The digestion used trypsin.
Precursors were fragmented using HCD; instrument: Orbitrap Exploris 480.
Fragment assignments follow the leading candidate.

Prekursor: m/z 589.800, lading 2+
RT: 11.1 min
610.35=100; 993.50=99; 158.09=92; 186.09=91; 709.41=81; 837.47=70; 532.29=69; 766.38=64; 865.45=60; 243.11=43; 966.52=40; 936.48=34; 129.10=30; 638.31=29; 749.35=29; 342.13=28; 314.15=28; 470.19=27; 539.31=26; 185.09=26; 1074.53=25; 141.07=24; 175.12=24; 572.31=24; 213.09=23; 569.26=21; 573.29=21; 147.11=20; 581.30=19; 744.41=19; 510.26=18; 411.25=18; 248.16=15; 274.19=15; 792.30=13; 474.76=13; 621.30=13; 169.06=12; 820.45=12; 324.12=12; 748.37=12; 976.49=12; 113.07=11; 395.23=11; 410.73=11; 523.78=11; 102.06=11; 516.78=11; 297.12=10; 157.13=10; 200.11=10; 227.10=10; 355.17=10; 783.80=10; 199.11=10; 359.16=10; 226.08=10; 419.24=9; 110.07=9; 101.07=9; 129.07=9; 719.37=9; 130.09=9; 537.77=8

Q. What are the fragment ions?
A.
147.11	y1 +K
248.16	y2 +T
395.23	y3 +F
510.26	y4 +D
638.31	y5 +Q
766.38	y6 +Q
865.45	y7 +V
936.48	y8 +A
993.50	y9 +G
186.09	b2 +NA
243.11	b3 +G
314.15	b4 +A
129.10	y1-H2O
130.09	y1-NH3
621.30	y5-NH3
748.37	y6-H2O
749.35	y6-NH3
169.06	b2-NH3
226.08	b3-NH3
297.12	b4-NH3
158.09	a2
129.07	internal AG
200.11	internal AGA
101.07	immonium Q

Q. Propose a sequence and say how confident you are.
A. NAGAVQQDFTK
Assignment confidence: secure, 99%

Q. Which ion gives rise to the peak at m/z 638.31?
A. The ion y5 accounts for m/z 638.31: the last 5 residues (QDFTK), charge 1+.